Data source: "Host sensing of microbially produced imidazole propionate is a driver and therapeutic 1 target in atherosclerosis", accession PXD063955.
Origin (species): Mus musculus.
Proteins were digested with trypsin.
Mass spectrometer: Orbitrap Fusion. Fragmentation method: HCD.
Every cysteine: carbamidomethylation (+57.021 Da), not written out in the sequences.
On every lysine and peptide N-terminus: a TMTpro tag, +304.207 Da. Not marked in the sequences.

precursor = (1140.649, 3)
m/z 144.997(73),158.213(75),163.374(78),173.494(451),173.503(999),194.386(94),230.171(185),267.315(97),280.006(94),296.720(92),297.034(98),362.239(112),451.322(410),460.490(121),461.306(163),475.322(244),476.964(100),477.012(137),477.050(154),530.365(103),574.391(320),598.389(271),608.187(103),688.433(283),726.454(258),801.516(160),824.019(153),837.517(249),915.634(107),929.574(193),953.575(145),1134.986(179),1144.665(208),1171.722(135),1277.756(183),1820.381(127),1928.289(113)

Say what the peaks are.
451.32 y1, 598.39 y2, 726.45 y3, 953.58 y5, 1277.76 y8, 362.24 b1, 475.32 b2, 574.39 b3, 688.43 b4, 801.52 b5, 929.57 b6, 1144.67 b9, 837.52 b11²⁺, 1134.99 parent-NH3³⁺, 530.37 int(PK)

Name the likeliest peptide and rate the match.
  GLVNLQSGAPKPEENPNLNIQFK, 0.90

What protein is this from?
AP-3 complex subunit mu-1 (Ap3m1, Q9JKC8), residues 356 to 378.

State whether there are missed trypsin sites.
None were missed.

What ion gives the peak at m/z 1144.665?
The peak at m/z 1144.665 is the ion b9, which here means the first 9 residues (GLVNLQSGA), charge 1+.